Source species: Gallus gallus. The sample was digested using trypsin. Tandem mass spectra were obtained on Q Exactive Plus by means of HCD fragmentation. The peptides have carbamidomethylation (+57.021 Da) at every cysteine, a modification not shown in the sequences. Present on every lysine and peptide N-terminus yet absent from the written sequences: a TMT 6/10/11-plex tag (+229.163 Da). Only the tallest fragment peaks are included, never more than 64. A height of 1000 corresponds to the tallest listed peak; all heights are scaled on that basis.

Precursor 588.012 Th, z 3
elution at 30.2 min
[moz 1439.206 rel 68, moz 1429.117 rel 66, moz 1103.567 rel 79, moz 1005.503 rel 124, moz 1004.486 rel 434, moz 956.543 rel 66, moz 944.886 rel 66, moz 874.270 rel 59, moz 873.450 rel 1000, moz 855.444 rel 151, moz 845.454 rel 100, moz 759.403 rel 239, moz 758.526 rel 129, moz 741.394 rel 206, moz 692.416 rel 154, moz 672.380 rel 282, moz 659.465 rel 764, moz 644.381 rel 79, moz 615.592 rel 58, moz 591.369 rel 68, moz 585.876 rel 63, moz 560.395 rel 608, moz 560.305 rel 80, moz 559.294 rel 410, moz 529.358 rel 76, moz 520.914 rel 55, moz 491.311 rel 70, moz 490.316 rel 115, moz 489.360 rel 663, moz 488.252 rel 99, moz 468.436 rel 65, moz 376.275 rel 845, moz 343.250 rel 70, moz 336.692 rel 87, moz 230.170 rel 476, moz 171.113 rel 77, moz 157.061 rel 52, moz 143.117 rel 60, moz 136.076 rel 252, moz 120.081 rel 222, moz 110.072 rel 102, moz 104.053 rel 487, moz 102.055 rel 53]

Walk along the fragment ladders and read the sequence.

The 3+ precursor at m/z 588.012 corresponds to a neutral mass of 1761.014 Da.

From the C-terminus, the y series, with water plus one proton (19.018) as its origin:
y1 376.275: +357.257 = K(+229.16)
y2 489.360: +113.085 = L/I
y3 560.395: +71.035 = A
y4 659.465: +99.070 = V
y5 758.526: +99.061 = V
From the final y ion to the whole peptide (MH+): 1003.50 = a stretch of undetermined residues

For the b series, read from the N-terminus and start from a proton (1.007):
b2 488.252: +487.245 = possibly E + E, after taking off the terminal +229.16
b3 559.294: +71.042 = A
b4 672.380: +113.086 = L/I
b5 759.403: +87.023 = S
b6 873.450: +114.047 = N
b7 1004.486: +131.036 = M
b8 1103.567: +99.081 = V

Sequence with mass gaps: <gap 487.245>ALSNMVVALK. L stands for leucine or isoleucine, which have the same mass.

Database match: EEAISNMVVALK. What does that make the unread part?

487.245 = [+229.1629]-EE (calculated 487.248)
Calculated mass 1761.011 Da; observed 1761.014 Da.

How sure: almost certain
Interpreted peaks: imm E = 102.055 | imm M = 104.053 | int VA-CO = 143.117 | int VA = 171.113 | tag ion = 230.170 | y1 = 376.275 | b2 = 488.252 | y2 = 489.360 | b3 = 559.294 | y3 = 560.395 | a4 = 644.381 | y4 = 659.465 | b4 = 672.380 | b5-H2O = 741.394 | y5 = 758.526 | b5 = 759.403 | a6 = 845.454 | b6-H2O = 855.444 | b6 = 873.450 | b7 = 1004.486 | b8 = 1103.567